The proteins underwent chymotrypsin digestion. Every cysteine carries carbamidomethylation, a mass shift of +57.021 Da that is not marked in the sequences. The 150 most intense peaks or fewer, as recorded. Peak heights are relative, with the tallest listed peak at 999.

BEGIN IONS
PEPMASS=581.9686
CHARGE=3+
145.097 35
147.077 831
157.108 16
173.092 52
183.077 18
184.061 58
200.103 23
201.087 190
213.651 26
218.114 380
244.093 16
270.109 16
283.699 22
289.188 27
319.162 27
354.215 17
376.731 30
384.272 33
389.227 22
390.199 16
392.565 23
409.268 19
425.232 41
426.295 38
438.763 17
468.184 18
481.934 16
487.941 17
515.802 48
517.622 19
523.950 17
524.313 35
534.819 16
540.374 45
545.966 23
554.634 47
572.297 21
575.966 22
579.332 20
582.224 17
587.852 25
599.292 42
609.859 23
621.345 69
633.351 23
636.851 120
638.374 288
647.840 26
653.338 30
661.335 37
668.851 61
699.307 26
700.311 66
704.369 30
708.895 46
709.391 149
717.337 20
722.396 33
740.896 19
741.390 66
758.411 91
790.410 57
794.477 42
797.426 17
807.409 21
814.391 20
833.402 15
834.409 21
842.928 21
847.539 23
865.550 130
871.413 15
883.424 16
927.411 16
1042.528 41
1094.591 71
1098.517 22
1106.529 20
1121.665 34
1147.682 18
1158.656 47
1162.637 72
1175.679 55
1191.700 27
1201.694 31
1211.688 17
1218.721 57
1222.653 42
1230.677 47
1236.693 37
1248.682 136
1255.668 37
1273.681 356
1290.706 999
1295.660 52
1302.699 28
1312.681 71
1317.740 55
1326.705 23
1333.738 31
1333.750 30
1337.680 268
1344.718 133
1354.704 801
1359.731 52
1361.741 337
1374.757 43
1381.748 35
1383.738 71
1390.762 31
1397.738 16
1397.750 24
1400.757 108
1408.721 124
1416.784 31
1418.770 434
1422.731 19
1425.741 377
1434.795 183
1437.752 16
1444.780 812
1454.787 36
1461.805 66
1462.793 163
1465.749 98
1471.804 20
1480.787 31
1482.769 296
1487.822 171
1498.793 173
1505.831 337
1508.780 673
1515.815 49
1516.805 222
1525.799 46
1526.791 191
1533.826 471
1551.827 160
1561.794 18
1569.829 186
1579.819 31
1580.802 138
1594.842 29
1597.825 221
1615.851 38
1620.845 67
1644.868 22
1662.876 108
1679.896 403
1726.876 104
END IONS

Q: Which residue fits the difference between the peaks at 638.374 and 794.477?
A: The residue mass of arginine (R) is 156.101, which matches the gap of 156.103.

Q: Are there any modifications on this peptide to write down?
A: Yes, report oxidation on M9.

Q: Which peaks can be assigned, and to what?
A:
mz,ion
147.077,y1
218.114,y2
319.162,y3
390.199,y4
1106.529,y10
426.295,b3
213.651,b3(2+)
638.374,b5
794.477,b6
1354.704,b11
1425.741,b12
1526.791,b13
1597.825,b14
200.103,y2-H2O
201.087,y2-NH3
1042.528,y10-CH4SO
409.268,b3-NH3
621.345,b5-NH3
389.227,b6-NH3(2+)
438.763,b7-NH3(2+)
1094.591,b9-NH3
1175.679,b10-CH4SO
1222.653,b10-NH3
1290.706,b11-CH4SO
1337.680,b11-NH3
668.851,b11-H2O(2+)
1361.741,b12-CH4SO
1408.721,b12-NH3
704.369,b12-H2O(2+)
1462.793,b13-CH4SO
1508.780,b13-H2O
1533.826,b14-CH4SO
1579.819,b14-H2O
1580.802,b14-NH3
790.410,b14-H2O(2+)
1326.705,a11
1397.750,a12
1498.793,a13
1569.829,a14
575.966,precursor-H2O(3+)

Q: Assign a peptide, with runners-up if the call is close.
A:
- RLRPDRVAM(+15.99)QDATAQ, 0.99

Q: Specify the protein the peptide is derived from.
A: Probable aconitate hydratase, mitochondrial (aco-2, P34455), residues 87 to 101.

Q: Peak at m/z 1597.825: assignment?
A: The peak at m/z 1597.825 comes from b14, that is, the first 14 residues (RLRPDRVAMQDATA), charge 1+.